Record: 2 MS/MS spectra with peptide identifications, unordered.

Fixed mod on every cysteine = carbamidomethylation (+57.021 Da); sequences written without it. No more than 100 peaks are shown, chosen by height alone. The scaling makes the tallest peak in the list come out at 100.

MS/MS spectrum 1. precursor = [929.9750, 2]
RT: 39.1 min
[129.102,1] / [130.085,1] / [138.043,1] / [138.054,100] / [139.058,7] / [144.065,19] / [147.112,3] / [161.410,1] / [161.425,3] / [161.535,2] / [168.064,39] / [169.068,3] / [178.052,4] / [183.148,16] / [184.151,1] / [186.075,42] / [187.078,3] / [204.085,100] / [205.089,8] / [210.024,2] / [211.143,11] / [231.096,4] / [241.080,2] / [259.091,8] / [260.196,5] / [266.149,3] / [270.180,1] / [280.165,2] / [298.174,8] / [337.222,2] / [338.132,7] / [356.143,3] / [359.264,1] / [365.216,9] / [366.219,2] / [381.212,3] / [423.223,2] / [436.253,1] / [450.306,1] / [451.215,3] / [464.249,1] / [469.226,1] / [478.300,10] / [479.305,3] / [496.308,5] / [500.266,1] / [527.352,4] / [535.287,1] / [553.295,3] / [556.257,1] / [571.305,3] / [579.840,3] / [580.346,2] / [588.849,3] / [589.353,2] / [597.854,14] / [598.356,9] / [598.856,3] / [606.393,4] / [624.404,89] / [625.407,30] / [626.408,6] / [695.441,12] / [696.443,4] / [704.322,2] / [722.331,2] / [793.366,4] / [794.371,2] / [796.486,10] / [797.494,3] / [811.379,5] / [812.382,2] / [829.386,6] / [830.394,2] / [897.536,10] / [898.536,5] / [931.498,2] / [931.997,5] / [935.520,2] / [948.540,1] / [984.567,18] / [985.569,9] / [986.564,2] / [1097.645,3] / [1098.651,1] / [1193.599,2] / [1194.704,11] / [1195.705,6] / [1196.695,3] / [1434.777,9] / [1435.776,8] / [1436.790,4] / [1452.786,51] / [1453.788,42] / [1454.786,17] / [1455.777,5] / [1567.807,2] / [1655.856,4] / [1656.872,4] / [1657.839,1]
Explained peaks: 204.085: oxonium HexNAc, 138.054: oxonium HexNAc fragment, 624.404: y6, 1452.786: Y0, 186.075: oxonium HexNAc-H2O, 1453.788: Y0 M+1, 168.064: oxonium HexNAc-2H2O, 625.407: y6 M+1, 144.065: oxonium HexNAc fragment, 984.567: y10, 1454.786: Y0 M+2, 183.148: int. PL-CO, 597.854: y12^2, 695.441: y7, 211.143: int. PL, 1194.704: y12, 897.536: y9, 478.300: int. PPAVI, 796.486: y8, 365.216: int. PPAV, 598.356: y12^2 M+1, 985.569: y10 M+1, 259.091: b2, 205.089: oxonium HexNAc M+1, 298.174: int. PLS, 338.132: b3-H2O, 139.058: oxonium HexNAc fragment M+1, 1195.705: y12 M+1, 829.386: b8, 626.408: y6 M+2, 898.536: y9 M+1, 811.379: b8-H2O, 1455.777: Y0 M+3, 260.196: y2, 696.443: y7 M+1, 231.096: a2, 527.352: y5, 1655.856: Y1, 1656.872: Y1 M+1, 588.849: y12-H2O^2, 797.494: y8 M+1, 451.215: b4-H2O, 598.856: y12^2 M+2, 356.143: b3, 187.078: oxonium HexNAc-H2O M+1, 571.305: int. PLSTTA, 266.149: int. APP, 479.305: int. PPAVI M+1, 169.068: oxonium HexNAc-2H2O M+1, 1097.645: y11, 147.112: y1, 280.165: int. PLS-H2O, 241.080: b2-H2O, 366.219: int. PPAV M+1, 986.564: y10 M+2, 589.353: y12-H2O^2 M+1, 1193.599: b12, 830.394: b8 M+1, 812.382: b8-H2O M+1, 469.226: b4, 359.264: y3, 556.257: b5, 500.266: int. PLSTT, 129.102: y1-H2O, 1098.651: y11 M+1, 130.085: y1-NH3, 184.151: int. PL-CO M+1
Best hit: EEPLSTTAPPAVIK with O-linked sugar of composition HexNAc2 (+406.159 Da); the site is not settled [90%]

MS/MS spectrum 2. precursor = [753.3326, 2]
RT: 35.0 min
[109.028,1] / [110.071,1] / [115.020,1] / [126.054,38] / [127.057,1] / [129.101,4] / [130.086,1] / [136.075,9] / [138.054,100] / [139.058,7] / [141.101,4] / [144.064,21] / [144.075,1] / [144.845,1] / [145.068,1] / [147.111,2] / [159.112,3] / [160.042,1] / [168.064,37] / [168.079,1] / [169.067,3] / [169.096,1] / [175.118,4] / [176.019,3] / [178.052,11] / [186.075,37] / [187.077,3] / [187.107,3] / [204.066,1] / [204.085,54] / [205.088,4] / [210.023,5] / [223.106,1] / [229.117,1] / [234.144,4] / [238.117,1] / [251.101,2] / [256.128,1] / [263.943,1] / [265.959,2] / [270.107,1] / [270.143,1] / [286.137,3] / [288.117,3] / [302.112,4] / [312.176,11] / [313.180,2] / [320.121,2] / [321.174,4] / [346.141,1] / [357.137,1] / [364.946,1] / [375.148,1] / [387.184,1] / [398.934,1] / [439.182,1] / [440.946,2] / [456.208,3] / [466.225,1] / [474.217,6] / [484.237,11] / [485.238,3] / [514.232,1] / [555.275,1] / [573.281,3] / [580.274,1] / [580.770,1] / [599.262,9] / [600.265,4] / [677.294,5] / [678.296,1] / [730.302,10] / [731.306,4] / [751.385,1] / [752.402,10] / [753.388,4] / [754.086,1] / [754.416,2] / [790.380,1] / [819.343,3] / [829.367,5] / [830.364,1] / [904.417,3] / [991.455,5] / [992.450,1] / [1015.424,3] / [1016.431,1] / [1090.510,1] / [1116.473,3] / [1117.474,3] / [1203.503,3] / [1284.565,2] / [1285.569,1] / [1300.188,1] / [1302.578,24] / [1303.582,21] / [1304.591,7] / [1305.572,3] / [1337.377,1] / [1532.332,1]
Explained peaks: 138.054: oxonium HexNAc fragment, 204.085: oxonium HexNAc, 168.064: oxonium HexNAc-2H2O, 186.075: oxonium HexNAc-H2O, 1302.578: Y0, 144.064: oxonium HexNAc fragment, 1303.582: Y0 M+1, 484.237: y4, 730.302: y6, 599.262: y5, 136.075: Imm-Y, 1304.591: Y0 M+2, 139.058: oxonium HexNAc fragment M+1, 474.217: b5, 829.367: y7, 205.088: oxonium HexNAc M+1, 731.306: y6 M+1, 321.174: y3, 600.265: y5 M+1, 234.144: y2, 129.101: y1-H2O, 573.281: b6, 169.067: oxonium HexNAc-2H2O M+1, 1117.474: y10 M+1, 1116.473: y10, 1015.424: y9, 1203.503: y11, 286.137: int. GEV, 485.238: y4 M+1, 456.208: b5-H2O, 159.112: a2, 187.077: oxonium HexNAc-H2O M+1, 288.117: int. TGE, 187.107: b2, 819.343: b8, 251.101: int. YS, 147.111: y1, 830.364: y7 M+1, 375.148: int. STGE, 270.143: b3-H2O, 466.225: y4-H2O, 270.107: int. TGE-H2O, 223.106: int. YS-CO, 387.184: int. TGEV, 130.086: y1-NH3, 346.141: int. VMD, 169.096: b2-H2O, 555.275: b6-H2O, 1016.431: y9 M+1, 229.117: int. EV, 145.068: oxonium HexNAc fragment M+1
Best hit: VSTGEVMDYSSK with O-linked sugar of composition HexNAc1 (+203.079 Da) (unlocalised) [90%]

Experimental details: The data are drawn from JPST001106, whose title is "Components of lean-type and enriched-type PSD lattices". Sample details: organism: Rattus norvegicus. The peptides result from digestion with trypsin. Precursors were fragmented using HCD; instrument: Q Exactive.